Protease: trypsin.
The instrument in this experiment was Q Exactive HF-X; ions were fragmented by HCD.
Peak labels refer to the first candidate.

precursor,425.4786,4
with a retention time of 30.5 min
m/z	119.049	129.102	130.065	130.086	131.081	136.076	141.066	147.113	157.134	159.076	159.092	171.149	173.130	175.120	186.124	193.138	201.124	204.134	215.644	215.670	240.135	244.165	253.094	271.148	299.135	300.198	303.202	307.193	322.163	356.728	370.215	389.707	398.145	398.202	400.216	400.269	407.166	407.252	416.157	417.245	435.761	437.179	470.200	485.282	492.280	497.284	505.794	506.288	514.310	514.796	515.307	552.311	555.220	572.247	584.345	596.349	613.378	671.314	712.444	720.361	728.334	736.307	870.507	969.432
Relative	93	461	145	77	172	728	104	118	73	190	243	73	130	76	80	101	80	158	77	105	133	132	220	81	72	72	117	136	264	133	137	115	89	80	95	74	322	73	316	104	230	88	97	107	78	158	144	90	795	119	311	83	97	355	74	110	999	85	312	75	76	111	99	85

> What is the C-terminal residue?
That is lysine (K).

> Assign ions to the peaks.
147.113  y1 +K
244.165  y2 +P
400.269  y3 +R
514.310  y4 +N
613.378  y5 +V
307.193  y5 2+
712.444  y6 +V
356.728  y6 2+
407.252  y7 2+ +T
870.507  y8 +G
435.761  y8 2+
514.796  y10 2+ +GT
416.157  b3 +YDH
572.247  b5 +VG
671.314  b6 +V
728.334  b7 +G
129.102  y1-H2O
130.086  y1-NH3
497.284  y4-NH3
596.349  y5-NH3
505.794  y10-H2O 2+
506.288  y10-NH3 2+
398.145  b3-H2O
969.432  b10-H2O
131.081  GT-CO internal
141.066  GT-H2O internal
159.076  GT internal
173.130  TV-CO internal
201.124  TV internal
253.094  DH internal
136.076  imm(Y)

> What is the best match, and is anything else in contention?
YDHVGVGTGTVVNRPK [almost certain, 99%]

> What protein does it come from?
Geranylgeranyl diphosphate reductase, chloroplastic (GGR, D7FRX5), residues 269 to 284.

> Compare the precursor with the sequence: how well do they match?
Since the calculated m/z is 425.4785, the error works out to +0.2 ppm.

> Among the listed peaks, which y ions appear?
y1, y2, y3, y4, y5, y6, y7, y8 and y10.